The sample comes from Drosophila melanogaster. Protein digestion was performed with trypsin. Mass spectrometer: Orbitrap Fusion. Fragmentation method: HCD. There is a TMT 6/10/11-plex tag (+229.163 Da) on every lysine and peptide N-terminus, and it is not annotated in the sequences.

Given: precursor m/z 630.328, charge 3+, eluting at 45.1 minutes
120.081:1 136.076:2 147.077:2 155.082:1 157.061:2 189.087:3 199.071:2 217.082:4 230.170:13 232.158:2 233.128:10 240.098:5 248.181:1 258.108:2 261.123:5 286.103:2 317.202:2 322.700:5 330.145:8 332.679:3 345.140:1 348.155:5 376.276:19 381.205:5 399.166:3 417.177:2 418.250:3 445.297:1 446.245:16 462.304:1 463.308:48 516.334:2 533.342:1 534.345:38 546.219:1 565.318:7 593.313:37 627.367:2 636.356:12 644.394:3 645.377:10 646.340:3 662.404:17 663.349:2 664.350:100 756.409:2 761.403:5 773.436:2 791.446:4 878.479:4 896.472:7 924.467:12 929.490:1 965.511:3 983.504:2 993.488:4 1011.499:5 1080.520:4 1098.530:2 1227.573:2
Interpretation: SEFAPYSSEQASK 99%
Formula: C78[13C]8H131N17[15N]2O28
Calculated mass: 1887.9620 Da
Matched intensity: 93%
Backbone bonds with an ion: 12 of 12
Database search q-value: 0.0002
From protein: Isoleucine--tRNA ligase, cytoplasmic (IleRS, Q8MSW0)
Location: 1061-1073
Stretches of unproven order: none
Annotated peaks: 120.081 Imm-F, 136.076 Imm-Y, 189.087 internal-SE-CO, 199.071 internal-SE-H2O, 217.082 internal-SE, 230.170 whole tag, 232.158 y2^2, 233.128 internal-PY-CO, 240.098 internal-EQ-H2O, 258.108 internal-EQ, 261.123 internal-PY, 317.202 b1, 322.700 y4-H2O^2, 330.145 internal-EFA-H2O, 345.140 internal-SEQ, 348.155 internal-EFA, 376.276 y1, 418.250 a2, 445.297 y2-H2O, 446.245 b2, 463.308 y2, 516.334 y3-H2O, 534.345 y3, 565.318 a3, 593.313 b3, 636.356 a4, 644.394 y4-H2O, 645.377 y4-NH3, 646.340 b4-H2O, 662.404 y4, 664.350 b4, 761.403 b5, 773.436 y5-H2O, 791.446 y5, 878.479 y6, 896.472 a6, 924.467 b6, 965.511 y7, 983.504 a7, 993.488 b7-H2O, 1011.499 b7, 1080.520 b8-H2O, 1098.530 b8, 1227.573 b9